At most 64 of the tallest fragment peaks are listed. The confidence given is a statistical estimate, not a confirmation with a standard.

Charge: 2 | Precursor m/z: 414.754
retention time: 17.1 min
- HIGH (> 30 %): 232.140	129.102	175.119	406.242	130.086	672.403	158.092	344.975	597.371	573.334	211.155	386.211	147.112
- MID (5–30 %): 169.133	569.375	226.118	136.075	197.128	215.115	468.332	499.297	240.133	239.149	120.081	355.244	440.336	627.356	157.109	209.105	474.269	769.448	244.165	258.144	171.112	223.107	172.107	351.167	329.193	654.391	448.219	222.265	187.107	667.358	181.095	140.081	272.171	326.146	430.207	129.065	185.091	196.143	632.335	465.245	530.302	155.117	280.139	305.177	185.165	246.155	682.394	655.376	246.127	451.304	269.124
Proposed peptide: RVVLEGR
Reliability: almost certain
Modifications: none
Source protein: Midasin (Mdn1, A2ANY6)
Position in protein: 534-540
Measured neutral mass: 827.493 Da
Order taken from the database: none
Fragment annotation: 175.119 (y1), 232.140 (y2), 474.269 (y4), 573.334 (y5), 672.403 (y6), 355.244 (b3), 468.332 (b4), 597.371 (b5), 654.391 (b6), 157.109 (y1-H2O), 158.092 (y1-NH3), 215.115 (y2-NH3), 655.376 (y6-NH3), 239.149 (b2-NH3), 451.304 (b4-NH3), 440.336 (a4), 569.375 (a5), 406.242 (precursor-NH3^2)

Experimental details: Sample species: Mus musculus. Protein cleavage by trypsin. Which instrument and fragmentation? Q Exactive HF and HCD.